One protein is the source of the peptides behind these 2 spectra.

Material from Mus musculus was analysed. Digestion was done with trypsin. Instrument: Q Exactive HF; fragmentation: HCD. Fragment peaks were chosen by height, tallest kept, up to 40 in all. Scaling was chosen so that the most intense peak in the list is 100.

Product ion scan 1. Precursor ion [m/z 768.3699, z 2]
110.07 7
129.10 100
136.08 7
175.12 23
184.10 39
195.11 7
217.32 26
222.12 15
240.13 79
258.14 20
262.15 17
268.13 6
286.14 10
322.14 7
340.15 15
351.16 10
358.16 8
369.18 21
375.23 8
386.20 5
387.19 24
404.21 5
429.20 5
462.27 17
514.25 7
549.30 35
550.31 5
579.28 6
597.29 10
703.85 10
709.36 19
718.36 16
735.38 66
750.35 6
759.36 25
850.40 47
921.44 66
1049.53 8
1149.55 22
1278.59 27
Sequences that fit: {"EKEK[Succinyl]ADWSSLSR": "almost certain, 99%"}
Ions assigned: 175.12 [y1]; 262.15 [y2]; 375.23 [y3]; 462.27 [y4]; 549.30 [y5]; 735.38 [y6]; 850.40 [y7]; 921.44 [y8]; 1149.55 [y9]; 1278.59 [y10]; 703.85 [y11^2+]; 258.14 [b2]; 387.19 [b3]; 240.13 [b2-H2O]; 369.18 [b3-H2O]; 597.29 [b4-H2O]; 759.36 [p-H2O^2+]; 340.15 [int(EK[Succinyl]-H2O)]; 358.16 [int(EK[Succinyl])]; 429.20 [int(EK[Succinyl]A)]

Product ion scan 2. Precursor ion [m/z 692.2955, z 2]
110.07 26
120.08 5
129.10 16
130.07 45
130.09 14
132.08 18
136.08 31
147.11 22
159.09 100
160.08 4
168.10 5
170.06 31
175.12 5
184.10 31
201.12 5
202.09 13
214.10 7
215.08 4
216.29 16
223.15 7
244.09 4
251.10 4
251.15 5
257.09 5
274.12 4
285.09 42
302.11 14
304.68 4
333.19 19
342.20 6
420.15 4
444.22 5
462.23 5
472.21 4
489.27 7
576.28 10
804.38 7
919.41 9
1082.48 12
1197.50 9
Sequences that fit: {"WDYDK[Succinyl]NEWK": "almost certain, 99%"}
Ions assigned: 147.11 [y1]; 333.19 [y2]; 462.23 [y3]; 576.28 [y4]; 804.38 [y5]; 919.41 [y6]; 1082.48 [y7]; 1197.50 [y8]; 302.11 [b2]; 129.10 [y1-H2O]; 130.09 [y1-NH3]; 444.22 [y3-H2O]; 274.12 [a2]; 244.09 [int(NE)]; 472.21 [int(K[Succinyl]NE)]; 136.08 [imm. Y]; 159.09 [imm. W]

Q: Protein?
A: Cytochrome c oxidase subunit 4 isoform 1, mitochondrial (Cox4i1, P19783).

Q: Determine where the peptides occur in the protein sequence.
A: EKEKADWSSLSR (64-75), WDYDKNEWK (160-168).

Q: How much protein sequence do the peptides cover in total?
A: The protein has 169 residues and they cover 21 of them (12%).